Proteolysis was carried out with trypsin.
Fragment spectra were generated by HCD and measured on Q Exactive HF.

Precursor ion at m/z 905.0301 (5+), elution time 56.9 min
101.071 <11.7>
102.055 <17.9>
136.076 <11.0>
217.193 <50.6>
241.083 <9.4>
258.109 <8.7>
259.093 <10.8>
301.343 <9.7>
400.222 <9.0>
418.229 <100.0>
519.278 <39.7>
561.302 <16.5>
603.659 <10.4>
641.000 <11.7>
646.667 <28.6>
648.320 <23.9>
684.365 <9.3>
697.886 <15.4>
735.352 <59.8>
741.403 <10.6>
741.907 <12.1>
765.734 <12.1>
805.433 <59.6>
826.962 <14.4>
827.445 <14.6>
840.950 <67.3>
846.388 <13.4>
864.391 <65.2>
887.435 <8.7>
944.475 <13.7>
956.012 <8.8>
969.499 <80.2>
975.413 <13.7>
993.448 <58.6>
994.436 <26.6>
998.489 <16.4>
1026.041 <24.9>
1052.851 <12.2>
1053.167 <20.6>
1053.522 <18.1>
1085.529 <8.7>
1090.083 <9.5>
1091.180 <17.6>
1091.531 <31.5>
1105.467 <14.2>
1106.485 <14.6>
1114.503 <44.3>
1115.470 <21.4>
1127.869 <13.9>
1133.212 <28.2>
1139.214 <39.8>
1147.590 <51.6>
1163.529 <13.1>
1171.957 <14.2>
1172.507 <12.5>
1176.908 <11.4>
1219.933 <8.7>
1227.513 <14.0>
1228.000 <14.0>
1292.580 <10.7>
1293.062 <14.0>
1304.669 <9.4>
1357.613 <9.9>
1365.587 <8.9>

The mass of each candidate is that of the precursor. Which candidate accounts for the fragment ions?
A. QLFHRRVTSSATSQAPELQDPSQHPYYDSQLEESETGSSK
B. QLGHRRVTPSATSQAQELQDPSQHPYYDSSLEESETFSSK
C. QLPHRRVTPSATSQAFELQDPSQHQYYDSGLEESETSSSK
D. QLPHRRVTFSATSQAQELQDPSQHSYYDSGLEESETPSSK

D; QLPHRRVTFSATSQAQELQDPSQHSYYDSGLEESETPSSK.

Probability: 0.99
Annotation:
- 101.071: a1
- 102.055: E immonium
- 136.076: Y immonium
- 241.083: internal EE-H2O
- 258.109: internal QE
- 259.093: internal EE
- 400.222: y4-H2O
- 418.229: y4
- 519.278: y5
- 603.659: b16+++
- 646.667: b17+++
- 648.320: y6
- 684.365: b18+++
- 697.886: b12++
- 735.352: y7
- 741.403: b13++
- 741.907: b13++ M+1
- 805.433: b14++
- 840.950: b15++
- 846.388: y8-H2O
- 864.391: y8
- 969.499: b17++
- 975.413: y9-H2O
- 993.448: y9
- 998.489: b26+++
- 1026.041: b18++
- 1052.851: b27+++
- 1090.083: b19++
- 1091.180: b28+++
- 1105.467: y20-H2O++
- 1114.503: y20++
- 1139.214: b30+++
- 1147.590: b20++
- 1163.529: y11
- 1176.908: b31+++
- 1219.933: b32+++
- 1227.513: y22-NH3++
- 1292.580: y23++
- 1365.587: y13